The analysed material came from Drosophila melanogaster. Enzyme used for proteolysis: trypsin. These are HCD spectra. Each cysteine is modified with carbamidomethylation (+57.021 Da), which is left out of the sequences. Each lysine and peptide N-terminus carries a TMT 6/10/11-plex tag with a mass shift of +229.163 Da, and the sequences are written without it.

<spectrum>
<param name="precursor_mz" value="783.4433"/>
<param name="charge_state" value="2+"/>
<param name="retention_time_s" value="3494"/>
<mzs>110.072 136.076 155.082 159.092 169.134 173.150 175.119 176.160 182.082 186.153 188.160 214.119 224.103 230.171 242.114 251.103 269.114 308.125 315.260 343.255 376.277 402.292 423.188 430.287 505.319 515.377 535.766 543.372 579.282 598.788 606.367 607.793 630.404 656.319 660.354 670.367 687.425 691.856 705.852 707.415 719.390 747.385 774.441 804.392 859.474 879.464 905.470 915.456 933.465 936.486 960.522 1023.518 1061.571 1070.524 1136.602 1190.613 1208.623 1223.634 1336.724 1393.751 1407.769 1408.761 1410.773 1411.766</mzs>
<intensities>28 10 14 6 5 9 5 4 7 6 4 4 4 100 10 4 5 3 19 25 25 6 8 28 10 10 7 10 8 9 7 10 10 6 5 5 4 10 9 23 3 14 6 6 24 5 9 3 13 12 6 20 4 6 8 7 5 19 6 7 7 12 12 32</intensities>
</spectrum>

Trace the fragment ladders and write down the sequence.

For the precursor at m/z 783.4433 in charge state 2+, the neutral mass is 1564.872 Da.

The y-ion series, read from the C-terminus, with a start of 19.018 (water plus a proton):
y1 376.277: +357.259 = K(+229.16)
y2 505.319: +129.042 = E
y3 606.367: +101.048 = T
y4 707.415: +101.048 = T
y6 879.464: +172.049 = a gap consistent with D + G
y7 936.486: +57.022 = G
y8 1023.518: +87.032 = S
y9 1136.602: +113.084 = L/I
y10 1223.634: +87.032 = S
Subtracting the last y ion from MH+: 342.25 = L/I with the terminal +229.16

The b ions, taken from the N-terminus, build up from a proton (1.007):
b1 343.255: +342.248 = L/I with the terminal +229.16
b2 430.287: +87.032 = S
b3 543.372: +113.085 = L/I
b4 630.404: +87.032 = S
b5 687.425: +57.021 = G
b7 859.474: +172.049 = a gap consistent with D + G
b8 960.522: +101.048 = T
b9 1061.571: +101.049 = T
b10 1190.613: +129.042 = E
Final b -> MH+ less water: 357.26 = K(+229.16)

These steps get as far as LSLSG{172.049}TTEK, leaving the gaps open. L stands for leucine or isoleucine, which have the same mass.

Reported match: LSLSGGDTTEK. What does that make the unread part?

172.049 Da is GD, whose residues add up to 172.048.
Its calculated mass is 1564.871 Da, and the precursor gives 1564.872.

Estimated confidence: almost certain, 99%
Interpreted peaks: y1 376.277, y2 505.319, y3 606.367, y4 707.415, y6 879.464, y7 936.486, y8 1023.518, y9 1136.602, y10 1223.634, b1 343.255, b2 430.287, b3 543.372, b4 630.404, b5 687.425, b7 859.474, b8 960.522, b9 1061.571, b10 1190.613, a1 315.260, a2 402.292, a3 515.377, p-H2O 2+ 774.441, tag ion 230.171